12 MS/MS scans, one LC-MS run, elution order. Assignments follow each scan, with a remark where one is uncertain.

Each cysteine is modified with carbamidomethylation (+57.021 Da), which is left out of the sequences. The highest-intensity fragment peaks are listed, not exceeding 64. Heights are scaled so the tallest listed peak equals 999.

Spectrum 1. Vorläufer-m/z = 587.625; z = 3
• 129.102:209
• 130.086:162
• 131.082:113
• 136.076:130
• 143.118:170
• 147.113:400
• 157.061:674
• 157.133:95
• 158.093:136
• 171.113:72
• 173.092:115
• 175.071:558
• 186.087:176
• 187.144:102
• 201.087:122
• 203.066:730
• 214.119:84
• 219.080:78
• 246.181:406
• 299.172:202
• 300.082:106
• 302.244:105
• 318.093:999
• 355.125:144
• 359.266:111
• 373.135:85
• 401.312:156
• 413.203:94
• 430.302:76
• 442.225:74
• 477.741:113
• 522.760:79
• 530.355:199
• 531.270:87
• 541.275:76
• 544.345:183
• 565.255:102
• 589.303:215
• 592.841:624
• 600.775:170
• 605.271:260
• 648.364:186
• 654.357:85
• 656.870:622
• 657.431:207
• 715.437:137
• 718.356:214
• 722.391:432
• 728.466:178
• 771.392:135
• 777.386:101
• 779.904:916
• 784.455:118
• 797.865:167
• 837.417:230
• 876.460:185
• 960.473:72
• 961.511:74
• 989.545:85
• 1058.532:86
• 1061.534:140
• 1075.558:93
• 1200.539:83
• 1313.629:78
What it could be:
1. SDDMQGRNEALNAIVK (99%)
Bond coverage: 12 of 15
Organism: Synechocystis sp.
Interpreted peaks: 129.102 y1-H2O+; 130.086 y1-NH3+; 147.113 y1+; 158.093 internal QG-CO; 173.092 internal EA-CO; 175.071 a2+; 186.087 internal QG; 201.087 internal EA; 203.066 b2+; 246.181 y2+; 299.172 internal ALN; 300.082 b3-H2O+; 318.093 b3+; 359.266 y3+; 430.302 y4+; 544.345 y5+; 592.841 y11++; 648.364 y12-NH3++; 656.870 y12++; 657.431 y6+; 722.391 y13++; 728.466 y7+; 771.392 y14-NH3++; 779.904 y14++; 837.417 y15++

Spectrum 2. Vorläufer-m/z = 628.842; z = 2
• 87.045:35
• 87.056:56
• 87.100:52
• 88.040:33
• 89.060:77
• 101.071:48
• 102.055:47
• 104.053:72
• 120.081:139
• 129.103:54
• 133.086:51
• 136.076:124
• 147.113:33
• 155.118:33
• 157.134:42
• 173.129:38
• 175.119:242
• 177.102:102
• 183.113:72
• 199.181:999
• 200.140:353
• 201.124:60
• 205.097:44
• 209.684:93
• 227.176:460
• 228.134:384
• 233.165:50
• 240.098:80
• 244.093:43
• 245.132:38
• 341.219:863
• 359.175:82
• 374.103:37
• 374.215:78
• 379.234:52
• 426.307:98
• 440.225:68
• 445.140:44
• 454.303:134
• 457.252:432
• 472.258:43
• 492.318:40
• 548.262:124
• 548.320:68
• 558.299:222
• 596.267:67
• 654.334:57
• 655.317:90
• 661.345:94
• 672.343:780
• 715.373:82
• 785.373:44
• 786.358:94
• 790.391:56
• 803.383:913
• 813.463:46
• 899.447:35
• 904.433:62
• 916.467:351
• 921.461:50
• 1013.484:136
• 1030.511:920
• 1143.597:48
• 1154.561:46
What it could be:
1. IINLMNTPANR (99%)
Bond coverage: 8 of 10
Organism: Synechocystis sp.
Interpreted peaks: 87.056 N immonium; 104.053 M immonium; 175.119 y1+; 199.181 a2+; 200.140 internal IN-CO; 227.176 b2+; 228.134 internal IN; 245.132 internal LM; 341.219 b3+; 359.175 internal NLM; 426.307 a4+; 440.225 y4-NH3+; 454.303 b4+; 457.252 y4+; 472.258 internal INLM; 558.299 y5+; 654.334 y6-H2O+; 655.317 y6-NH3+; 672.343 y6+; 785.373 y7-H2O+; 786.358 y7-NH3+; 803.383 y7+; 899.447 y8-NH3+; 916.467 y8+; 1013.484 y9-NH3+; 1030.511 y9+; 1143.597 y10+

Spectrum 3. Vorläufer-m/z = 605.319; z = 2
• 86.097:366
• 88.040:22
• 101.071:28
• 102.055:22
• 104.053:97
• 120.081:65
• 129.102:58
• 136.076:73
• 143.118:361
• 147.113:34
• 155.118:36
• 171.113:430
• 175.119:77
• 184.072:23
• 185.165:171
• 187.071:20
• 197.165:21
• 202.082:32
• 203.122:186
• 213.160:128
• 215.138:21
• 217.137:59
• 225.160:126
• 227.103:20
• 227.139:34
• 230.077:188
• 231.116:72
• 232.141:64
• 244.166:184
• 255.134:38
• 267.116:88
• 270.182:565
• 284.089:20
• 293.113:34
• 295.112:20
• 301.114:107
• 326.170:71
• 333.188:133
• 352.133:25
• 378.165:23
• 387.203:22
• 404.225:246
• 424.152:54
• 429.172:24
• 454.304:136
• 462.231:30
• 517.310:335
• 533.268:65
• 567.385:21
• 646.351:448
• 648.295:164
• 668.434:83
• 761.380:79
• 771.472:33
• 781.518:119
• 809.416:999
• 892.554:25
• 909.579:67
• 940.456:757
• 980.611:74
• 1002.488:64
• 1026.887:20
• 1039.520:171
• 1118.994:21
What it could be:
1. GLVMYEIATGR (99%)
Bond coverage: 9 of 10
Organism: Synechocystis sp.
Interpreted peaks: 86.097 L/I immonium; 102.055 E immonium; 104.053 M immonium; 136.076 Y immonium; 143.118 a2+; 171.113 b2+; 175.119 y1+; 185.165 internal LV-CO; 203.122 internal VM-CO; 213.160 internal LV; 231.116 internal VM; 232.141 y2+; 267.116 internal MY-CO; 270.182 b3+; 293.113 internal YE; 295.112 internal MY; 333.188 y3+; 387.203 y4-NH3+; 404.225 y4+; 424.152 internal MYE; 517.310 y5+; 646.351 y6+; 809.416 y7+; 940.456 y8+; 1039.520 y9+

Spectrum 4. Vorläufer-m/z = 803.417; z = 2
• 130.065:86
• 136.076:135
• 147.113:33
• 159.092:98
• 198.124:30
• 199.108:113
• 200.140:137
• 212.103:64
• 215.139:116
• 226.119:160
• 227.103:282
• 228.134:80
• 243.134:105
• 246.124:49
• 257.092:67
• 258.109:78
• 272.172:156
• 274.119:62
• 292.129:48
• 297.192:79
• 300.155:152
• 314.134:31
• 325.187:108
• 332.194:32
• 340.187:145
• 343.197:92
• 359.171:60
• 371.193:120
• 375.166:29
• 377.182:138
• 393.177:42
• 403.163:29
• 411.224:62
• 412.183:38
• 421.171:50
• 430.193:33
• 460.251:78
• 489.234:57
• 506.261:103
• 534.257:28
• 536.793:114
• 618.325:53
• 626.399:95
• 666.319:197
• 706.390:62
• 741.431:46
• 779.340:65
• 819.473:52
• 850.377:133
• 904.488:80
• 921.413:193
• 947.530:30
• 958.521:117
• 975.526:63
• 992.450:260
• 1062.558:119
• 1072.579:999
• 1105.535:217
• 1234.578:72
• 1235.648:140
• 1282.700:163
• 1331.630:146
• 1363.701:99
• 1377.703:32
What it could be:
1. LEGAYPAYDQLIPR (99%)
Bond coverage: 9 of 13
Organism: Synechocystis sp.
Interpreted peaks: 136.076 Y immonium; 215.139 a2+; 243.134 b2+; 258.109 internal EGA; 272.172 y2+; 292.129 internal GAY; 300.155 b3+; 343.197 a4+; 371.193 b4+; 421.171 internal EGAY; 506.261 a5+; 534.257 b5+; 536.793 y9++; 618.325 y10++; 626.399 y5+; 741.431 y6+; 904.488 y7+; 975.526 y8+; 1072.579 y9+; 1235.648 y10+; 1363.701 y12+

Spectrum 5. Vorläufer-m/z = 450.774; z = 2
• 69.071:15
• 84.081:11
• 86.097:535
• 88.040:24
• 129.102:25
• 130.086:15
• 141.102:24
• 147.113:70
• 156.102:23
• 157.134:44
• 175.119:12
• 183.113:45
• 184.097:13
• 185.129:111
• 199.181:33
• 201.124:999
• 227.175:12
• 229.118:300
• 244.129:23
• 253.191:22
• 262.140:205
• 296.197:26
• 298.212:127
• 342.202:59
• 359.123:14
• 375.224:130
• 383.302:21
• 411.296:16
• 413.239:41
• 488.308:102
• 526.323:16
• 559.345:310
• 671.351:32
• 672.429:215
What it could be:
1. DLIALIDK (99%)
Bond coverage: 6 of 7
Organism: Synechocystis sp.
Interpreted peaks: 84.081 K-NH3 immonium; 86.097 L/I immonium; 88.040 a1+; 129.102 y1-H2O+; 130.086 y1-NH3+; 147.113 y1+; 157.134 internal IA-CO; 185.129 internal IA; 199.181 internal LI-CO; 201.124 a2+; 227.175 internal LI; 229.118 b2+; 244.129 y2-H2O+; 262.140 y2+; 298.212 internal LIA; 342.202 b3+; 375.224 y3+; 411.296 internal LIAL; 413.239 b4+; 488.308 y4+; 526.323 b5+; 559.345 y5+; 672.429 y6+

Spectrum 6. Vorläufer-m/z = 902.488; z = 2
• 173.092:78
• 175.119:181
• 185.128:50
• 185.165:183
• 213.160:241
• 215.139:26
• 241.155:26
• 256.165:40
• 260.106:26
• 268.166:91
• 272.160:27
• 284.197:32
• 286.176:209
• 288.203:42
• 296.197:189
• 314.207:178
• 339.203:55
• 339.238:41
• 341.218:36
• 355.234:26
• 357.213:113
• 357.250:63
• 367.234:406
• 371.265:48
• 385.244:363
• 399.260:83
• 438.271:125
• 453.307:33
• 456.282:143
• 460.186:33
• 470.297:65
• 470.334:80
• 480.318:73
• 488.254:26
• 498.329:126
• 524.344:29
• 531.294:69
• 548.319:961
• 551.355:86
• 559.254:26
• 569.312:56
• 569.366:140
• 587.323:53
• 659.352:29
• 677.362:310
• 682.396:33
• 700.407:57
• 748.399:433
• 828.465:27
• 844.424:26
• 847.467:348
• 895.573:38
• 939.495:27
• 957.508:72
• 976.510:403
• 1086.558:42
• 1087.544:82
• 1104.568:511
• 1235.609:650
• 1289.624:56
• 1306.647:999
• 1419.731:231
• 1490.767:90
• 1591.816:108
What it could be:
1. VLTAIAMQEVAEPYIR (99%)
Bond coverage: 13 of 15
Organism: Synechocystis sp.
Interpreted peaks: 173.092 internal TA; 175.119 y1+; 185.128 internal AI; 185.165 a2+; 213.160 b2+; 215.139 internal LT; 256.165 internal AIA; 260.106 internal MQ; 268.166 internal LTA-H2O; 286.176 internal LTA; 288.203 y2+; 296.197 b3-H2O+; 314.207 b3+; 357.213 internal TAIA; 357.250 a4+; 367.234 b4-H2O+; 385.244 b4+; 399.260 internal LTAI; 460.186 internal AMQE; 470.334 a5+; 480.318 b5-H2O+; 498.329 b5+; 531.294 y4-NH3+; 548.319 y4+; 551.355 b6-H2O+; 569.366 b6+; 659.352 y5-H2O+; 677.362 y5+; 682.396 b7-H2O+; 700.407 b7+; 748.399 y6+; 828.465 b8+; 847.467 y7+; 939.495 b9-H2O+; 957.508 b9+; 976.510 y8+; 1086.558 y9-H2O+; 1087.544 y9-NH3+; 1104.568 y9+; 1235.609 y10+; 1289.624 y11-NH3+; 1306.647 y11+; 1419.731 y12+; 1490.767 y13+; 1591.816 y14+

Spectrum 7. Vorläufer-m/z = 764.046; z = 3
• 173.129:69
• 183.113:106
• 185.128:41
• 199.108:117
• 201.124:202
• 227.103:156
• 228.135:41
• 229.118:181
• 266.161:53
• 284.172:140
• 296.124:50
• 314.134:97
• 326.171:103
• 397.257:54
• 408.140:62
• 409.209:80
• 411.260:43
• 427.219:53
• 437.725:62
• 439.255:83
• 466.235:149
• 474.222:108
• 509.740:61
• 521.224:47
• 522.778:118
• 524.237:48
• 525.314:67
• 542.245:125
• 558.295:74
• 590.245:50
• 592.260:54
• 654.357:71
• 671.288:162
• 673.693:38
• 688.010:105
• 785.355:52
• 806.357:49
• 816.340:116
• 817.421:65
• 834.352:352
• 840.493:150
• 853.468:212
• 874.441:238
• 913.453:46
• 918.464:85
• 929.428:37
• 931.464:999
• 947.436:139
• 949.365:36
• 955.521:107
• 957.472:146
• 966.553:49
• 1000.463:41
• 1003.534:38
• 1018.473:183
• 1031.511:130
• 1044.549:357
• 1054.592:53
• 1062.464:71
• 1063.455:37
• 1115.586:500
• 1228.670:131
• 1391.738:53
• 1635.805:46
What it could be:
1. IDPESIDEYIALGGYEQLHK (99%)
Bond coverage: 16 of 19
Organism: Synechocystis sp.
Interpreted peaks: 185.128 internal IA; 199.108 internal PE-CO; 201.124 a2+; 227.103 internal PE; 228.135 internal LGG; 229.118 b2+; 266.161 y2-H2O+; 284.172 y2+; 296.124 internal PES-H2O; 314.134 internal PES; 326.171 b3+; 397.257 y3+; 408.140 internal DEY; 427.219 internal PESI; 437.725 y7++; 466.235 y8++; 521.224 internal IDEY; 522.778 y9++; 524.237 b5-H2O+; 525.314 y4+; 542.245 b5+; 558.295 y10++; 654.357 y5+; 671.288 internal PESIDE; 688.010 y18+++; 817.421 y6+; 874.441 y7+; 913.453 y8-H2O+; 918.464 y16++; 931.464 y8+; 1031.511 y18++; 1044.549 y9+; 1062.464 b9+; 1115.586 y10+; 1228.670 y11+; 1391.738 y12+; 1635.805 y14+

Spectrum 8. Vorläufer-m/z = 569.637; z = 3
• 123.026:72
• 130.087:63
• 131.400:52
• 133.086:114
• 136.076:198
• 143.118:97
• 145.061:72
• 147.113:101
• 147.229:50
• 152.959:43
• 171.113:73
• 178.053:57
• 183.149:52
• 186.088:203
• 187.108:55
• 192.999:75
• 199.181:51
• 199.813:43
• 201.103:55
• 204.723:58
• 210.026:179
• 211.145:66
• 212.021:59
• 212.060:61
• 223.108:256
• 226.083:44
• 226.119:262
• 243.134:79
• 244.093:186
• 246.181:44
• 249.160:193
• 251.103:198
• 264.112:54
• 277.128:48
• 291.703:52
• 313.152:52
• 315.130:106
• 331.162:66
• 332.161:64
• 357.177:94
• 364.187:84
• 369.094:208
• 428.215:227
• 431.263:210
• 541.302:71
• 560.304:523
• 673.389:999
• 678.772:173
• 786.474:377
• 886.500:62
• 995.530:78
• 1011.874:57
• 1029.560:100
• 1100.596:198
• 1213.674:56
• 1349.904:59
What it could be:
1. GSVSYIANELLENAVK (99%)
Bond coverage: 11 of 15
Organism: Synechocystis sp.
Interpreted peaks: 130.087 y1-NH3+; 136.076 Y immonium; 143.118 internal AV-CO; 145.061 b2+; 147.113 y1+; 171.113 internal AV; 186.088 internal AN; 187.108 internal SV; 223.108 internal SY-CO; 226.083 internal NE-H2O; 226.119 b3-H2O+; 243.134 internal EL; 244.093 internal NE; 246.181 y2+; 251.103 internal SY; 313.152 b4-H2O+; 315.130 internal ANE; 331.162 b4+; 357.177 internal NEL; 364.187 internal SYI; 428.215 internal IANE; 431.263 y4+; 560.304 y5+; 673.389 y6+; 786.474 y7+; 1029.560 y9+; 1100.596 y10+; 1213.674 y11+

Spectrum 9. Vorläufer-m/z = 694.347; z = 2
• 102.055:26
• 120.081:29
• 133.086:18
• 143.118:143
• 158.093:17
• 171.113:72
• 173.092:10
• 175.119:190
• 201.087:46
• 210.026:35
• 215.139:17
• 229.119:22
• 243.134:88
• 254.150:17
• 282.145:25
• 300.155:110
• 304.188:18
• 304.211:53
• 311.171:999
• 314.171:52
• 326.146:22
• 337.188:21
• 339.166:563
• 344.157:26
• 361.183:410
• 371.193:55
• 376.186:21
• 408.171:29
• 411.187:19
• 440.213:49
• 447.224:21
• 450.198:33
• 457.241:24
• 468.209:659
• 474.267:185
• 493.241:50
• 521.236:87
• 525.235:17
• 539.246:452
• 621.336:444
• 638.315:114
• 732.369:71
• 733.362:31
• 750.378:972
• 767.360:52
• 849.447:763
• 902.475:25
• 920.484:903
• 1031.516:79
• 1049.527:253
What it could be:
1. [Gln->pyro-Glu]-QGGLEAVEFLGER (99%)
Bond coverage: 8 of 12
Organism: Synechocystis sp.
Interpreted peaks: 102.055 E immonium; 120.081 F immonium; 143.118 internal GL-CO; 158.093 y1-NH3+; 171.113 internal GL; 173.092 internal EA-CO; 175.119 y1+; 201.087 internal EA; 215.139 internal LE-CO; 229.119 internal VE; 243.134 internal LE; 282.145 internal GLE-H2O; 300.155 internal GLE; 311.171 a4+; 314.171 internal LEA; 339.166 b4+; 344.157 y3-NH3+; 361.183 y3+; 371.193 internal GLEA; 376.186 internal VEF; 440.213 a5+; 447.224 internal AVEF; 450.198 b5-H2O+; 457.241 y4-NH3+; 468.209 b5+; 474.267 y4+; 521.236 b6-H2O+; 539.246 b6+; 621.336 y5+; 638.315 b7+; 732.369 y6-H2O+; 750.378 y6+; 767.360 b8+; 849.447 y7+; 902.475 y8-H2O+; 920.484 y8+; 1031.516 y9-H2O+; 1049.527 y9+

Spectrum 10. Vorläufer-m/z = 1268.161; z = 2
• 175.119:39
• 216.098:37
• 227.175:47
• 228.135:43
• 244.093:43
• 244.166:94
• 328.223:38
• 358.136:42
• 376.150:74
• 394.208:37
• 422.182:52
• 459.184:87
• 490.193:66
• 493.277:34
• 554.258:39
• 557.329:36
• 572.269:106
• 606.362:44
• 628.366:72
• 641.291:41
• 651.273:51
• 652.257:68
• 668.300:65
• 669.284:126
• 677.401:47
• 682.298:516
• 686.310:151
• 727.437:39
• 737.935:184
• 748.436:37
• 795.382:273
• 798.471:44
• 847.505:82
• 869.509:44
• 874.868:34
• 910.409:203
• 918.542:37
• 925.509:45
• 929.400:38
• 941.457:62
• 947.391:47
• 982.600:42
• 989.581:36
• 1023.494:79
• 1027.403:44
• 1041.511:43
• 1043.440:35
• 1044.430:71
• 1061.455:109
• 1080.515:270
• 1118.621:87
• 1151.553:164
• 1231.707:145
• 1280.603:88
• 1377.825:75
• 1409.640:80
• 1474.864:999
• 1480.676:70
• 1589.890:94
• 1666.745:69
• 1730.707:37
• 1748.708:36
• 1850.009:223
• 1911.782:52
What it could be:
1. LNTNENPYDPPAQVLAAVAAELPK (99%)
Bond coverage: 12 of 23
Organism: Synechocystis sp.
Interpreted peaks: 216.098 internal NT; 228.135 b2+; 244.093 internal NE; 244.166 y2+; 358.136 internal NEN; 376.150 internal PYD; 394.208 internal PPAQ; 459.184 internal NTNE; 490.193 internal NPYD; 493.277 internal PPAQV; 554.258 b5-H2O+; 557.329 y5+; 572.269 b5+; 606.362 internal PPAQVL; 628.366 y6+; 641.291 internal PYDPPA; 668.300 b6-H2O+; 669.284 b6-NH3+; 686.310 b6+; 727.437 y7+; 737.935 y15++; 798.471 y8+; 869.509 y9+; 925.509 y18++; 929.400 b8-NH3+; 982.600 y10+; 1043.440 b9-H2O+; 1044.430 b9-NH3+; 1061.455 b9+; 1474.864 y15+; 1589.890 y16+; 1850.009 y18+

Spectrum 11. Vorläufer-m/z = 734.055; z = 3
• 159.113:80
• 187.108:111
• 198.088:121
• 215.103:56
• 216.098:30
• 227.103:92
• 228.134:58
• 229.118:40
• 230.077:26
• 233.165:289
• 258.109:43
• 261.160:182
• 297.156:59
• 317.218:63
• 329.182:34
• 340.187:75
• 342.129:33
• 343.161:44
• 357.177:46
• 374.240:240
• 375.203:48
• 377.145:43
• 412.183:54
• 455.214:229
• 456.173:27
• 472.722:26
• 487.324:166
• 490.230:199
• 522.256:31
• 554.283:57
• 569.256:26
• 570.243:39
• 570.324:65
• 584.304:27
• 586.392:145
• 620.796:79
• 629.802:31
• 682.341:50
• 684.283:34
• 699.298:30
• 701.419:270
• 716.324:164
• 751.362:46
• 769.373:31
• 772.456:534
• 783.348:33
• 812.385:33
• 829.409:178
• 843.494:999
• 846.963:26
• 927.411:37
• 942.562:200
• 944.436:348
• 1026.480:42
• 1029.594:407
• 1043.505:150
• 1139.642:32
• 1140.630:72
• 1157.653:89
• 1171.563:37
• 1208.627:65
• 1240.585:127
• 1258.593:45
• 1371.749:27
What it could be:
1. LFNDPEIDVQSVAADVIGGLK (99%)
Bond coverage: 16 of 20
Organism: Synechocystis sp.
Interpreted peaks: 159.113 y3++; 187.108 internal SV; 198.088 internal QS-H2O; 215.103 internal DV; 216.098 internal QS; 227.103 internal PE; 228.134 internal VQ; 229.118 internal ID; 230.077 internal ND; 233.165 a2+; 258.109 internal AAD; 261.160 b2+; 317.218 y3+; 329.182 internal SVAA; 340.187 internal PEI; 342.129 internal DPE; 343.161 internal DVQ; 357.177 internal VAAD; 374.240 y4+; 375.203 b3+; 377.145 internal FND; 455.214 internal DPEI; 456.173 internal NDPE; 487.324 y5+; 490.230 b4+; 554.283 internal PEIDV; 570.324 y12-H2O++; 586.392 y6+; 682.341 internal PEIDVQ; 699.298 b6-NH3+; 701.419 y7+; 716.324 b6+; 772.456 y8+; 812.385 b7-NH3+; 829.409 b7+; 843.494 y9+; 846.963 y17-H2O++; 927.411 b8-NH3+; 942.562 y10+; 944.436 b8+; 1026.480 b9-NH3+; 1029.594 y11+; 1043.505 b9+; 1139.642 y12-H2O+; 1140.630 y12-NH3+; 1157.653 y12+; 1171.563 b10+; 1240.585 b11-H2O+; 1258.593 b11+; 1371.749 y14+

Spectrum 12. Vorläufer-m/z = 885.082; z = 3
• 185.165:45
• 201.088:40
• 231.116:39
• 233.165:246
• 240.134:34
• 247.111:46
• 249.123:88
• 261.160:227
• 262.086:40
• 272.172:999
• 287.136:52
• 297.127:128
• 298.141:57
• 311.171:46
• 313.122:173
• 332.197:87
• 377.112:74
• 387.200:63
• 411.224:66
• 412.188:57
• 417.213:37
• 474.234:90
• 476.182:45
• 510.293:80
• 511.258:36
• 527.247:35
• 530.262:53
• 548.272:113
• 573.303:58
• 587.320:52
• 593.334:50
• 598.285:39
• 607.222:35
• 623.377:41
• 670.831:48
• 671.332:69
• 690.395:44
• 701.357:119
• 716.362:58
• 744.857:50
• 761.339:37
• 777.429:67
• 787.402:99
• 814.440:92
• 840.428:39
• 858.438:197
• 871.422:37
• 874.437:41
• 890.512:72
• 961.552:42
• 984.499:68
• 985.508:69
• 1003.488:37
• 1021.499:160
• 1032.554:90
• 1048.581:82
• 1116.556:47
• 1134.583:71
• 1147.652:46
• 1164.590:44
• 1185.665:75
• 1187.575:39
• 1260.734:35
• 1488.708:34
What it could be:
1. FLATDPAAAYITGQTFNVDGGMVM[Oxidation]F (80%)
2. FLATDPAAAYITGQTFNVDGGM[Oxidation]VMF (10%)
Same sequence; the site is what is uncertain.
Organism: Synechocystis sp.
Interpreted peaks for the leading candidate: 233.165 a2+; 240.134 internal PAA; 249.123 y2-CH4SO+; 261.160 b2+; 287.136 internal TGQ; 311.171 internal PAAA; 313.122 y2+; 332.197 b3+; 412.188 y3+; 474.234 internal PAAAY; 530.262 b5-H2O+; 548.272 b5+; 587.320 internal PAAAYI; 716.362 b7+; 787.402 b8+; 840.428 b9-H2O+; 858.438 b9+; 1003.488 b10-H2O+; 1021.499 b10+; 1134.583 b11+

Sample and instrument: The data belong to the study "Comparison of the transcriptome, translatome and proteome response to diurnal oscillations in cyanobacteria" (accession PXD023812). This one is from Synechocystis sp. PCC 6803 substr. GT-I. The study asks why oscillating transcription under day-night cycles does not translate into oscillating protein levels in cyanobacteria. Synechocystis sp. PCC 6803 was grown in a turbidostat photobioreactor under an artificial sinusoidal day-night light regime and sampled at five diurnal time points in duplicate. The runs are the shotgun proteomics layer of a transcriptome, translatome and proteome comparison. Sample conditions: strain: PCC 6803 substrain GT-I; material: cells; medium: BG-11; setting: turbidostat photobioreactor, artificial day-night light regime, 7% CO2. Proteolysis was carried out with trypsin. Acquisition details: instrument Q Exactive HF, fragmentation HCD.